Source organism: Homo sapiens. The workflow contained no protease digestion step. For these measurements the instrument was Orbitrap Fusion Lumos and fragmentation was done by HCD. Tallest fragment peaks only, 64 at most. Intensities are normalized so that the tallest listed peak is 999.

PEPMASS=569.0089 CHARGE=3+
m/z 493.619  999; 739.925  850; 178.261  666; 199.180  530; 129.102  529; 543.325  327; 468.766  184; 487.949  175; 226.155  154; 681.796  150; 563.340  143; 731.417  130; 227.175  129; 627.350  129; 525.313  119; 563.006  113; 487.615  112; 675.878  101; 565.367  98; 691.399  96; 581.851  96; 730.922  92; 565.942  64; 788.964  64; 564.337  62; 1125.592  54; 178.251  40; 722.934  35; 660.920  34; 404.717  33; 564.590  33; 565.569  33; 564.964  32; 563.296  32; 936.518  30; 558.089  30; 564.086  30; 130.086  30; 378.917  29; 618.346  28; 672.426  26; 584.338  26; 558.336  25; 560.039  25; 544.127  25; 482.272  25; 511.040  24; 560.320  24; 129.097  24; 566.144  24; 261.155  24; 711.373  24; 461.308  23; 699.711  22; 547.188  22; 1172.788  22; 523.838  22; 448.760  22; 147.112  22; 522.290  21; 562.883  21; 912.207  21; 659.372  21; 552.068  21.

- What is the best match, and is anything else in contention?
  LLPKKTESHKPGKNK, 0.99

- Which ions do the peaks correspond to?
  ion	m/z
y1+ +K	147.112
y2+ +N	261.155
y5+ +PGK	543.325
y10+	1125.592
y11++ +K	627.350
y12++ +K	691.399
y13++ +P	739.925
y13+++	493.619
b2+ +LL	227.175
b10++	581.851
b13++ +PGK	722.934
y1-H2O+	129.102
y1-NH3+	130.086
y11-H2O++	618.346
y13-H2O++	730.922
y13-NH3++	731.417
a2+	199.180
precursor-H2O+++	563.006
internal-PKKTE	584.338
precursor-H2O+++ 13C	563.340